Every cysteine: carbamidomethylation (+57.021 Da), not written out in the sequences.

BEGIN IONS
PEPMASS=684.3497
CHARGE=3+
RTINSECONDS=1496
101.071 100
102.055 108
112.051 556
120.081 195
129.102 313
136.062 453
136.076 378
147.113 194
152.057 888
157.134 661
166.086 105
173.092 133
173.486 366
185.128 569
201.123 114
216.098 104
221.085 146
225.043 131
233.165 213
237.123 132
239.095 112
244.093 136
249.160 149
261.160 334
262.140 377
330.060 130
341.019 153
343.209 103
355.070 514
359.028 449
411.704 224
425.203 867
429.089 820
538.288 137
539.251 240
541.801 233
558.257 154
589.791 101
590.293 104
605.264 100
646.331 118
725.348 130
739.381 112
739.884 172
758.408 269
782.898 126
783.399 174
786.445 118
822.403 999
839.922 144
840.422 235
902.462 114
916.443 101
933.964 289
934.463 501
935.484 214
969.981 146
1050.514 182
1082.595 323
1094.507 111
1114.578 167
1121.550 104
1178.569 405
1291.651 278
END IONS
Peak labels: 147.113 -> y1 +K, 725.348 -> y6, 822.403 -> y7 +P, 411.704 -> y7++, 935.484 -> y8 +L, 1050.514 -> y9 +D, 1121.550 -> y10 +A, 1178.569 -> y11 +G, 589.791 -> y11++, 1291.651 -> y12 +L, 646.331 -> y12++, 739.381 -> y14++ +SV, 782.898 -> y15++ +S, 839.922 -> y16++ +N, 933.964 -> y18++ +ST, 185.128 -> b2 +LA, 129.102 -> y1-H2O, 758.408 -> y7-CH4SO, 1114.578 -> y11-CH4SO, 157.134 -> a2, 244.093 -> int GAD, 102.055 -> immonium E, 590.293 -> y11++ iso1, 739.884 -> y14++ iso1, 783.399 -> y15++ iso1, 840.422 -> y16++ iso1, 934.463 -> y18++ iso1
Likeliest peptide: LASTNSSVLGADLPSSM[Oxidation]KEK (very strong, 99%)
Mods: oxidation on M17; Theoretical neutral mass: 2050.0252 Da; Precursor error: +1.0 ppm; Matched intensity: 42%; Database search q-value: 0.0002; Source protein: Treacle protein (TCOF1, Q13428); Protein's organism: Homo sapiens; Precursor neutral mass: 2050.027 Da; Stretches of unproven order: L1-A2, S3-T4, S7-V8, S15-E19

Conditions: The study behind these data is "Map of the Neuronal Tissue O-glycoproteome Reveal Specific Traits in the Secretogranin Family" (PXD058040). Sampled organism(s): Homo sapiens. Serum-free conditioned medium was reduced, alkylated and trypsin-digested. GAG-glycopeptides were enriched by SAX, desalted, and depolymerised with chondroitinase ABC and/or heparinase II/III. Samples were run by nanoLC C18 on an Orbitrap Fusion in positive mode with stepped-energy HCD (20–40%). Sample conditions: strain: SH-SY5Y; material: conditioned culture medium (secretome); genotype: wild type; medium: serum-free RPMI. Proteins were digested with trypsin. Measured on Orbitrap Fusion (HCD).